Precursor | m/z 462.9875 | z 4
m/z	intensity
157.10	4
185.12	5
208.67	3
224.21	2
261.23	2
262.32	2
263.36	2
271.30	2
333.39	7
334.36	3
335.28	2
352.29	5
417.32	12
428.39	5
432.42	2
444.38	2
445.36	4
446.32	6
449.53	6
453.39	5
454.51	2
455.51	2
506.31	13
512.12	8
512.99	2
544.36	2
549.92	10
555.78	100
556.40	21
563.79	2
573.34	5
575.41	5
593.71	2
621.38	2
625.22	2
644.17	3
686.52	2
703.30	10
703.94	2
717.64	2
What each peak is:
157.10 → a2
185.12 → b2
208.67 → y3++
417.32 → a4
445.36 → b4
449.53 → y7++
512.12 → y12+++
555.78 → y13+++
563.79 → y9++
621.38 → y10++
703.30 → y11++
Top candidate: ALMEYDNDLRPDLRK (confident)
Mass error: +0.5 ppm; Matched intensity: 57%; Bonds covered: 7 of 14; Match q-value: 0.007; Order not shown by the fragments: A1-L2, N7-D8, L9-D12, L13-K15

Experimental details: The study's record names Bathymodiolus thermophilus and Bathymodiolus azoricus. Experimental condition: material: gill tissue. The protease here was trypsin. Low-resolution MS/MS; allow 0.5 m/z on fragment masses.